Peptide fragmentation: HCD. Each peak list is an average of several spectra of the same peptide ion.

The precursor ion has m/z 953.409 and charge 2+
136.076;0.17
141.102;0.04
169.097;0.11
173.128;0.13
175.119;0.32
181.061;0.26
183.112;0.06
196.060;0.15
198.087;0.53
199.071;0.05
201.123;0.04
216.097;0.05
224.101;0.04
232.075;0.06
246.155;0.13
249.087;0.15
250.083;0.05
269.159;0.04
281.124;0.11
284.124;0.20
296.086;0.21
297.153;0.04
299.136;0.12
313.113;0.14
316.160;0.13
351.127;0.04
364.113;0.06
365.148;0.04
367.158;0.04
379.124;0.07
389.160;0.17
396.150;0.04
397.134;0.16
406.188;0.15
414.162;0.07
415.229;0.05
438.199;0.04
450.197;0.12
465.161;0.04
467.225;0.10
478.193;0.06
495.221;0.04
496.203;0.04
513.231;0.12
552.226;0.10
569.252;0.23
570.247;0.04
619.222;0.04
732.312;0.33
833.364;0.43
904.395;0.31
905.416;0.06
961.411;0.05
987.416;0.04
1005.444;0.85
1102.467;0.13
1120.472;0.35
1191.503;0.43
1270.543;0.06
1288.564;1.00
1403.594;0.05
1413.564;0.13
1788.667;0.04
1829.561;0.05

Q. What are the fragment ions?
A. 175.119 y1, 246.155 y2, 406.188 y3, 569.252 y4, 732.312 y5, 833.364 y6, 904.395 y7, 1005.444 y8, 1120.472 y9, 1191.503 y10, 1288.564 y11, 1403.594 y12, 201.123 b2, 389.160 y3-NH3, 552.226 y4-NH3, 1102.467 y9-H2O, 1270.543 y11-H2O, 183.112 b2-H2O, 297.153 b3-H2O, 173.128 a2, 141.102 int(PA-CO), 169.097 int(PA), 198.087 int(TN-H2O), 216.097 int(TN), 232.075 int(C(cam)A), 284.124 int(DPA), 136.076 imm. Y, 570.247 y4 isotope

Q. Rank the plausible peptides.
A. VTNM(cam)DPADTATYYC(cam)AR (0.99)

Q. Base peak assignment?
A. Ion y11 is the peak at m/z 1288.564: the last 11 residues (PADTATYYCAR), charge 1+.

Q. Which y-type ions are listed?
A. y1, y2, y3, y4, y5, y6, y7, y8, y9, y10, y11 and y12.

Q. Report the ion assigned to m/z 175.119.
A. mz=175.119; ion=y1; description=the last residue (R), charge 1+